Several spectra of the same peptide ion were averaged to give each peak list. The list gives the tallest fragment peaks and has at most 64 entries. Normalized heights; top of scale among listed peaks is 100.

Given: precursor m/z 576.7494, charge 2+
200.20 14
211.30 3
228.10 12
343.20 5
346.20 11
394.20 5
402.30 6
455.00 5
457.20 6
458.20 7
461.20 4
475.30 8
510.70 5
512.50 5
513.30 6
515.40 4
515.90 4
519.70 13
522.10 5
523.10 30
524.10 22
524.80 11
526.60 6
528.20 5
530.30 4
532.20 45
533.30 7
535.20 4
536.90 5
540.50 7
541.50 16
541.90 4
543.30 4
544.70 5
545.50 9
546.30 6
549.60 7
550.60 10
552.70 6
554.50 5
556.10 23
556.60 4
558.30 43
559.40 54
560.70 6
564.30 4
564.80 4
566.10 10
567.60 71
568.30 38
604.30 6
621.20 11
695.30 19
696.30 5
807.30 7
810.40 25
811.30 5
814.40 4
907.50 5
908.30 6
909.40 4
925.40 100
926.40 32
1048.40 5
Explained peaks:
346.20	y3 +GNR
475.30	y4 +E
532.20	y5 +G
695.30	y6 +Y
810.40	y7 +D
925.40	y8 +D
519.70	y9 2+ +L
228.10	b2 +NL
343.20	b3 +D
621.20	b5 +DY
807.30	b7 +GE
457.20	y4-H2O
908.30	y8-NH3
604.30	b5-NH3
200.20	a2
567.60	p-H2O 2+
533.30	y5 isotope
696.30	y6 isotope
811.30	y7 isotope
909.40	y8-NH3 isotope
926.40	y8 isotope
Assignment: NLDDYGEGNR (near certain)
Modifications: none
Formula: C46H69N15O20
Matched intensity: 49%
Cleavages seen: 7 of 9
Protein match: Uncharacterized protein C3B8.09 (SPBC3B8.09, Q1MTS0)
Protein's organism: Schizosaccharomyces pombe
Stretches of unproven order: G8-R10

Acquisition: The biological material was derived from Schizosaccharomyces pombe. Spectra were acquired by CID fragmentation. MS2 resolution: low (0.5 m/z tolerance).